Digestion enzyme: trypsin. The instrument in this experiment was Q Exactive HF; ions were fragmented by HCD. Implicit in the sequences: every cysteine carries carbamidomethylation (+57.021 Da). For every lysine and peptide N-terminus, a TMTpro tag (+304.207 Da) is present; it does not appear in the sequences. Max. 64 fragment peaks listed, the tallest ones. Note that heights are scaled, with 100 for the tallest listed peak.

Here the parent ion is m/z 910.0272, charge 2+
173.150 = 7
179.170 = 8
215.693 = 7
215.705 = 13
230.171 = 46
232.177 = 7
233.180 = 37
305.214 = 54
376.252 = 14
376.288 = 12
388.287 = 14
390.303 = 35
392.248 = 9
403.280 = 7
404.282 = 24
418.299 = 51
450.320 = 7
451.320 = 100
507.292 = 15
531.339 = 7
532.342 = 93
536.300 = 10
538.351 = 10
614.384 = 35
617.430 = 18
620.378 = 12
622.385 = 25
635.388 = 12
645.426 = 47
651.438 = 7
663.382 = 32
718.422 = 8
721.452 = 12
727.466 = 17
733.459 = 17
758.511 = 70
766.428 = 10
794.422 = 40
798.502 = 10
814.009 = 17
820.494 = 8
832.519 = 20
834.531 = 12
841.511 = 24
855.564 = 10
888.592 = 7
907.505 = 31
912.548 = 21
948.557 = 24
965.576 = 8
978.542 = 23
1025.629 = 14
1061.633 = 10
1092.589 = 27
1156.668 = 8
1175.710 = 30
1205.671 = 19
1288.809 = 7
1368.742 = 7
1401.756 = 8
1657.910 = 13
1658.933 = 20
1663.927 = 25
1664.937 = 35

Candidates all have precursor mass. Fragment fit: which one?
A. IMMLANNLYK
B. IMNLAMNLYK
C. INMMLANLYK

INMMLANLYK, labeled C. Matches among the b and y ions: 10 for A, 12 for B and 17 for C.

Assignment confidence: 99%
Fragment assignments: 305.214 is cleaved tag | 390.303 is a(1)+ | 418.299 is b(1)+ | 451.320 is y(1)+ | 532.342 is b(2)+ | 614.384 is y(2)+ | 635.388 is a(3)+ | 663.382 is b(3)+ | 727.466 is y(3)+ | 766.428 is a(4)+ | 794.422 is b(4)+ | 841.511 is y(4)+ | 907.505 is b(5)+ | 912.548 is y(5)+ | 978.542 is b(6)+ | 1025.629 is y(6)+ | 1092.589 is b(7)+ | 1156.668 is y(7)+ | 1205.671 is b(8)+ | 1368.742 is b(9)+ | 1401.756 is y(9)+